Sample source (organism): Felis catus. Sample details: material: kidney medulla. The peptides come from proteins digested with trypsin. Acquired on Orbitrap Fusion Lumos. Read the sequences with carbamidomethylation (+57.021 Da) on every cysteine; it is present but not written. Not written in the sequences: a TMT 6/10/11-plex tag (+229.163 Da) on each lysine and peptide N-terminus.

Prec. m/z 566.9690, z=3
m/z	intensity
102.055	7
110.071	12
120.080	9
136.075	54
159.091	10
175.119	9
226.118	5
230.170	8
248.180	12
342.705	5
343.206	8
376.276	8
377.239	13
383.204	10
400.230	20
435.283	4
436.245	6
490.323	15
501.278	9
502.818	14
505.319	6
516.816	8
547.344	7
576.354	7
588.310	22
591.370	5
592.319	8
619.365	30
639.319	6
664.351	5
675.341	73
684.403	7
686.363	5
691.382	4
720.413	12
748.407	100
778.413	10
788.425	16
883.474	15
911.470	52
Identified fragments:
- y1, 175.119
- y3, 400.230
- y4, 501.278
- y5, 588.310
- y6, 675.341
- y7, 788.425
- b1, 377.239
- b2, 490.323
- b3, 619.365
- b4, 748.407
- b5, 911.470
- y3-NH3, 383.204
- a3, 591.370
- a4, 720.413
- a5, 883.474
- int. PQ, 226.118
- imm E, 102.055
- imm F, 120.080
- imm Y, 136.075
- whole tag, 230.170
Assignment: FLEEYLSSTPQR
Est. probability: 99%
Mods: only the fixed ones; Error: +1.4 ppm; Share of listed intensity explained: 76%; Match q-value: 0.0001; Protein: Dolichyl-diphosphooligosaccharide--protein glycosyltransferase subunit DAD1 (DAD1, A0ABI7YVW9); Residues whose order the peaks leave open: P10-Q11